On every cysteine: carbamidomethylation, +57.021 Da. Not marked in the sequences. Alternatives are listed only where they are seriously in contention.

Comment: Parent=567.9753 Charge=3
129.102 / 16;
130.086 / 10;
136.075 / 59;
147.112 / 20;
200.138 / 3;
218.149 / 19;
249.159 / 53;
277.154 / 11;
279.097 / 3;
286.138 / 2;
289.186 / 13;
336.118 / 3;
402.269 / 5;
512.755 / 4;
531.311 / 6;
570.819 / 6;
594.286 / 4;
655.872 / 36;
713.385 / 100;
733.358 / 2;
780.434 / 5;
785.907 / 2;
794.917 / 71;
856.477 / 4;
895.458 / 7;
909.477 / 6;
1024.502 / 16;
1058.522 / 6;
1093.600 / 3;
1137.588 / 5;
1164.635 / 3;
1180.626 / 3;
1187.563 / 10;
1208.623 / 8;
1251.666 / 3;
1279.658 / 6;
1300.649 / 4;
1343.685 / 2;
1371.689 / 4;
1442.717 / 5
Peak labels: y1 147.112 | y2 218.149 | y3 289.186 | y4 402.269 | y5 531.311 | y8 856.477 | y10(2+) 570.819 | y12(2+) 655.872 | y13(2+) 713.385 | y14(2+) 794.917 | b2 277.154 | b11 1300.649 | y1-H2O 129.102 | y1-NH3 130.086 | y2-H2O 200.138 | y14-H2O(2+) 785.907 | a2 249.159 | YD internal 279.097 | DGI internal 286.138 | YDG internal 336.118 | immonium Y 136.075
Call: IYDGIQRPLDEIAAK
How sure: high, 99%
Elemental formula: C76H124N20O24
Mass error: -3.3 ppm
Intensity explained: 81%
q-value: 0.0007
Source protein: A-type ATP synthase subunit A (atpA, A0A060HN08)
Residues: 84-98
Order not shown by the fragments: G4-I5, Q6-R7, P8-D10

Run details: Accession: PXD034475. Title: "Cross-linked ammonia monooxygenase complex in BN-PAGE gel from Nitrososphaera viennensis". Source species: Nitrososphaera viennensis EN76. Recorded for this sample: strain: EN76; material: membrane protein complex (ammonia monooxygenase band); treatment: DSSO cross-linking; medium: freshwater medium with ammonium chloride and pyruvate, continuous culture; extract: DDM membrane extract, BN-PAGE band 7. Cleavage enzyme: trypsin. Tandem mass spectra were obtained on Q Exactive HF by means of HCD fragmentation.